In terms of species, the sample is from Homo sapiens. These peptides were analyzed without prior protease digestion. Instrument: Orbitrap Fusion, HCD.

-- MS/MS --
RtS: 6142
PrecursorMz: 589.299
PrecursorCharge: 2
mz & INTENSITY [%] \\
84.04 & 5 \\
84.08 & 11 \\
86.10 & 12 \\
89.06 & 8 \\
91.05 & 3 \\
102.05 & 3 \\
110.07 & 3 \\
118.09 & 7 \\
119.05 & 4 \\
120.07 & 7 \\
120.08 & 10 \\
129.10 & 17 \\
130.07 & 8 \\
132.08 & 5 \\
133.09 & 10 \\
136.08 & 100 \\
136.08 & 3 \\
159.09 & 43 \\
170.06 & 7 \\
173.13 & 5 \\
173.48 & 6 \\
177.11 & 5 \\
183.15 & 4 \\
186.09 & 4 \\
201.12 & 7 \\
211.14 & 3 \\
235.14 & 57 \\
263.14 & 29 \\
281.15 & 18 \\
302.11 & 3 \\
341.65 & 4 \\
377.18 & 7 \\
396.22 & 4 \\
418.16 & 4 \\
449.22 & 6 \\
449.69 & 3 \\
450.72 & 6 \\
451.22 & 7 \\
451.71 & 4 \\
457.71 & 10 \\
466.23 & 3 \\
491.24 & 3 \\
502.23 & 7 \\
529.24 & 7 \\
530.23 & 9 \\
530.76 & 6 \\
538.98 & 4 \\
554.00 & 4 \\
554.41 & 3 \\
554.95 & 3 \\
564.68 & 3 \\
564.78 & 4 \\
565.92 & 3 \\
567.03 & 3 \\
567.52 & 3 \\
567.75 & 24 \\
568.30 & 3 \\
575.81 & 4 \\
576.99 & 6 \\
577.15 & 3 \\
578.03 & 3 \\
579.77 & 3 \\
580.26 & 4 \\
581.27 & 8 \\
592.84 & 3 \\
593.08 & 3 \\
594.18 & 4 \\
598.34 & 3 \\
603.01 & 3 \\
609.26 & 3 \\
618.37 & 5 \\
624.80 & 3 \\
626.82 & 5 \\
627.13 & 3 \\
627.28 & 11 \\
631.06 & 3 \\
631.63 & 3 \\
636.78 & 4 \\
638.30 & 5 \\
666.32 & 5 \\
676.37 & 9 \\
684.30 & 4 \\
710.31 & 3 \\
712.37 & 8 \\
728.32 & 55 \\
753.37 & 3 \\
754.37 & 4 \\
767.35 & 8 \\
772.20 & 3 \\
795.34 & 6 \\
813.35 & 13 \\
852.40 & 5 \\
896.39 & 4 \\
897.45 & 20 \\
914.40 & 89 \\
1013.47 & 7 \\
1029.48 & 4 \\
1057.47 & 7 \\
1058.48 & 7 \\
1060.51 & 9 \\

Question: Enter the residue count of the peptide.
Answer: Its length is 10 residues.

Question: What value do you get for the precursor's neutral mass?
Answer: Neutral mass: 1176.583 Da; formula: (m/z − 1.00728) × 2.

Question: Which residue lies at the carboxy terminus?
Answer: Valine [V].

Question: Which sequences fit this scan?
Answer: VTWDPLGQYV - near certain

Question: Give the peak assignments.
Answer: y1 at 118.09, y2 at 281.15, y4 at 466.23, y6 at 676.37, b2 at 201.12, b4 at 502.23, b6 at 712.37, b8 at 897.45, b9 at 1060.51, y2-H2O at 263.14, b5-H2O at 581.27, a2 at 173.13, int. PLGQ at 396.22, imm(Q-NH3) at 84.04, imm(L/I) at 86.10, imm(Y) at 136.08, imm(W) at 159.09